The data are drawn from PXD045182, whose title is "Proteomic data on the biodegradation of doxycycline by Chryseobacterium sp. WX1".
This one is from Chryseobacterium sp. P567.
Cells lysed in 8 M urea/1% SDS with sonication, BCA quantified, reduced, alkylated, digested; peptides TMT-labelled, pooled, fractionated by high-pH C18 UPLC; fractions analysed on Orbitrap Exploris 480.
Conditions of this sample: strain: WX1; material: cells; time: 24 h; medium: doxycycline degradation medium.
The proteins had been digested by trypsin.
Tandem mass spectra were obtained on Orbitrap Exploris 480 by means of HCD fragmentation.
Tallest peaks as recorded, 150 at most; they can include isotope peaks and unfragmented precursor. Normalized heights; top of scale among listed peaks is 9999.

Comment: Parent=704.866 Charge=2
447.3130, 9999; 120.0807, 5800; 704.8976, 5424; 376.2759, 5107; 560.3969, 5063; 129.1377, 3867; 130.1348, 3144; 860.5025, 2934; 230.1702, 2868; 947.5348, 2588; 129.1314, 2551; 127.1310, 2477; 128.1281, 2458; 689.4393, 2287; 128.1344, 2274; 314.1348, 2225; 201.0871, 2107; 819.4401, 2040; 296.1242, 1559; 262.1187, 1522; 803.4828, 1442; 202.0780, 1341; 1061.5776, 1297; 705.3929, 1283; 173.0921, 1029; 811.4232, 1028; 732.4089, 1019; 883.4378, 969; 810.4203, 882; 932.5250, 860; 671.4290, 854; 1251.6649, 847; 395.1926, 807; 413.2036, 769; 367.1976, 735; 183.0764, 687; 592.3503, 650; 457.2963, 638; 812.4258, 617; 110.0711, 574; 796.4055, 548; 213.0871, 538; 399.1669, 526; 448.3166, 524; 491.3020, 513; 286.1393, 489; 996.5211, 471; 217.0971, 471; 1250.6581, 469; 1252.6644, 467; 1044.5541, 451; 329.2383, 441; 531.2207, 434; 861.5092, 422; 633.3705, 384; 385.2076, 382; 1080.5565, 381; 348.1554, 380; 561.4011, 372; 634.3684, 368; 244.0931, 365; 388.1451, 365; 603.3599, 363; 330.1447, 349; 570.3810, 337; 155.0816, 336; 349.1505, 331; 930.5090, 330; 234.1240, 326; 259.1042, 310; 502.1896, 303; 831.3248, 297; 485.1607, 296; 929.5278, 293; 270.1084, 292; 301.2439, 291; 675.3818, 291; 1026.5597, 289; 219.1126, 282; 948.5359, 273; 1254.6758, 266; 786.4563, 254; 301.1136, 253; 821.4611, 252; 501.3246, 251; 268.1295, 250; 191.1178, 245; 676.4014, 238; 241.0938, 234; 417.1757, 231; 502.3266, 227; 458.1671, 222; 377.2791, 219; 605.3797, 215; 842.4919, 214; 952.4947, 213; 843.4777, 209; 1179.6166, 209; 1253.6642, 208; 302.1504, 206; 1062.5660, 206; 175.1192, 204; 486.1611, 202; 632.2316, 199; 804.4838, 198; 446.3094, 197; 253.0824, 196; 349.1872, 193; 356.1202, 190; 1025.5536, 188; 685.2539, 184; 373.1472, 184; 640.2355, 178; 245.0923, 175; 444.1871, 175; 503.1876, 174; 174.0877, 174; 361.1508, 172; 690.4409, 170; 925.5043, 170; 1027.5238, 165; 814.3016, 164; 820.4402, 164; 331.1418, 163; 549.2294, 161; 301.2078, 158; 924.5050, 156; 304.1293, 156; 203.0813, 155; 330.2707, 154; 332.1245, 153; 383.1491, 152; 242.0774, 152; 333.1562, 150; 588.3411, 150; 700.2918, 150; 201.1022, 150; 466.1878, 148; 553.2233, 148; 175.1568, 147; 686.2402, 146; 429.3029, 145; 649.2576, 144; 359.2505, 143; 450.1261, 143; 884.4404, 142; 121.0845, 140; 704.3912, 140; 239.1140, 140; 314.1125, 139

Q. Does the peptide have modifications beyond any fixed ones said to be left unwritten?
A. Yep: a TMT 6/10/11-plex tag on K11.

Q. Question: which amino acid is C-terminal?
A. K (lysine).

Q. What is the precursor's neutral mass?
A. Using (m/z − 1.00728) × 2, the mass is 1407.717 Da.

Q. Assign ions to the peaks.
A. 120.0807 imm. F, 121.0845 imm. F M+1, 127.1310 reporter, 128.1281 reporter, 128.1344 reporter, 129.1314 reporter, 129.1377 reporter, 130.1348 reporter, 173.0921 a2, 183.0764 b2-H2O, 191.1178 AF-CO internal, 201.0871 b2, 219.1126 AF internal, 230.1702 tag ion, 234.1240 FN-CO internal, 241.0938 NSG-H2O internal, 244.0931 NE internal, 259.1042 NSG internal, 262.1187 FN internal, 301.1136 GNE internal, 330.1447 b3-H2O, 331.1418 FNS-H2O internal, 333.1562 AFN internal, 348.1554 b3, 349.1505 FNS internal, 359.2505 y1-NH3, 373.1472 NSGN internal, 376.2759 y1, 377.2791 y1 M+1, 388.1451 SGNE internal, 429.3029 y2-H2O, 444.1871 b4-H2O, 447.3130 y2, 448.3166 y2 M+1, 531.2207 b5-H2O, 549.2294 b5, 560.3969 y3, 561.4011 y3 M+1, 671.4290 y4-H2O, 689.4393 y4, 690.4409 y4 M+1, 786.4563 y5-NH3, 803.4828 y5, 804.4838 y5 M+1, 831.3248 b8-H2O, 842.4919 y6-H2O, 843.4777 y6-NH3, 860.5025 y6, 861.5092 y6 M+1, 929.5278 y7-H2O, 930.5090 y7-NH3, 947.5348 y7, 948.5359 y7 M+1, 1044.5541 y8-NH3, 1061.5776 y8

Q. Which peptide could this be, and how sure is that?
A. {"EAFNSGNEIAK[TMT6plex]": "confident, 99%"}